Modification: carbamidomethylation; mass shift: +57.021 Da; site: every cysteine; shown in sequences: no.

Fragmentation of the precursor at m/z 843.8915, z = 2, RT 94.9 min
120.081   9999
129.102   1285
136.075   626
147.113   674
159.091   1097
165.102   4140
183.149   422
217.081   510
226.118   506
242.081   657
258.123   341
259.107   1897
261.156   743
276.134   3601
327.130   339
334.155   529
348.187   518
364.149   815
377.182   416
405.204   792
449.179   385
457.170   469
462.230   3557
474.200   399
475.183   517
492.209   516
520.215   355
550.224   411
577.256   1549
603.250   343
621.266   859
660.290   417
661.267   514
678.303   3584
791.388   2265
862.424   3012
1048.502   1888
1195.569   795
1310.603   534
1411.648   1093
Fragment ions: 147.113 [y1 +K] | 261.156 [y2 +N] | 348.187 [y3 +S] | 405.204 [y4 +G] | 462.230 [y5 +G] | 577.256 [y6 +D] | 678.303 [y7 +T] | 791.388 [y8 +I] | 862.424 [y9 +A] | 1048.502 [y10 +W] | 1195.569 [y11 +F] | 1310.603 [y12 +D] | 1411.648 [y13 +T] | 276.134 [b2 +FQ] | 377.182 [b3 +T] | 492.209 [b4 +D] | 129.102 [y1-H2O] | 660.290 [y7-H2O] | 258.123 [b2-H2O] | 259.107 [b2-NH3] | 474.200 [b4-H2O] | 475.183 [b4-NH3] | 621.266 [b5-H2O] | 217.081 [int(TD)] | 334.155 [int(FW)] | 364.149 [int(TDF)] | 449.179 [int(DFW)] | 520.215 [int(DFWA)] | 550.224 [int(TDFW)] | 120.081 [immonium F] | 159.091 [immonium W]
Suggested sequence: FQTDFWAITDGGSNK, high
PTMs: none | Formula: C76H107N19O25 | Theoretical neutral mass: 1685.7686 Da | Mass error: -0.1 ppm | Observed mass: 1685.768 Da | Order not shown by the fragments: F1-Q2

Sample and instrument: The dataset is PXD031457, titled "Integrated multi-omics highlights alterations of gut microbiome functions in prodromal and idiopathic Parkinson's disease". Sample conditions: organism: human gut metagenome; material: feces. Digestion was done with trypsin. The spectra were recorded on Q Exactive HF.